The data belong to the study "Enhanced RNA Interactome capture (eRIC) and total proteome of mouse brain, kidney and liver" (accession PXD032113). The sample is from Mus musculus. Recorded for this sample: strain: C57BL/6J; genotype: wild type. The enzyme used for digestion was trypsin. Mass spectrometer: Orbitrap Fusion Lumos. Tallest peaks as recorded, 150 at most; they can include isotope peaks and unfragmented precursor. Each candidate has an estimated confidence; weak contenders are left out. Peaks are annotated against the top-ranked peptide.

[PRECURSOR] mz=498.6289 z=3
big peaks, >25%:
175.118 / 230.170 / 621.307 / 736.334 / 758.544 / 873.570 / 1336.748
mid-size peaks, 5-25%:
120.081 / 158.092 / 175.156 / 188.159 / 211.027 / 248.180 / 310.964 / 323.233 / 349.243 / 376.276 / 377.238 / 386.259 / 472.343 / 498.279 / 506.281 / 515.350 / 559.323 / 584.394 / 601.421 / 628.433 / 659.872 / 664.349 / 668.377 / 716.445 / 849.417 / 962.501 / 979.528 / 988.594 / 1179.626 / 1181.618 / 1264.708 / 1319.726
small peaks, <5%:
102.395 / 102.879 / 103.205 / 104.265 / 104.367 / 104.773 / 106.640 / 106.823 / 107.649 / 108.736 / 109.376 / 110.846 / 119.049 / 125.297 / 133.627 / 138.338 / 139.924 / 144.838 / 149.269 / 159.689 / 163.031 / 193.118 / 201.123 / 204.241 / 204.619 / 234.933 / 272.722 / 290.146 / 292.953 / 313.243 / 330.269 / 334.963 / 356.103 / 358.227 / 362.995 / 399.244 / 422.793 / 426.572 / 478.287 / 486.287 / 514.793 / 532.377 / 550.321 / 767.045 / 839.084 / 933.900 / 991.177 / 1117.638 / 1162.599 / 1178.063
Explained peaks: y1 at 175.118, y2 at 532.377, y3^2 at 323.233, y4 at 758.544, y5 at 873.570, y6 at 988.594, y7 at 1117.638, y7^2 at 559.323, b1 at 377.238, b2 at 506.281, b3 at 621.307, b4 at 736.334, b5 at 849.417, b6 at 962.501, y1-NH3 at 158.092, y2-NH3 at 515.350, y3-NH3 at 628.433, y6-NH3^2 at 486.287, y7-H2O^2 at 550.321, a1 at 349.243, a2 at 478.287, immonium F at 120.081, tag ion at 230.170
Assignment: (+229.16)-FEDDLIK(+229.16)R, probability 0.99
Formula: C62[13C]8H114N14[15N]2O19; Monoisotopic mass: 1492.8655 Da; Cleavages seen: 7 of 7; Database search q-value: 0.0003; From protein: Kynurenine/alpha-aminoadipate aminotransferase, mitochondrial (Aadat, Q9WVM8); Residues: 63-70; Species: Mus musculus; Observed mass: 1492.865 Da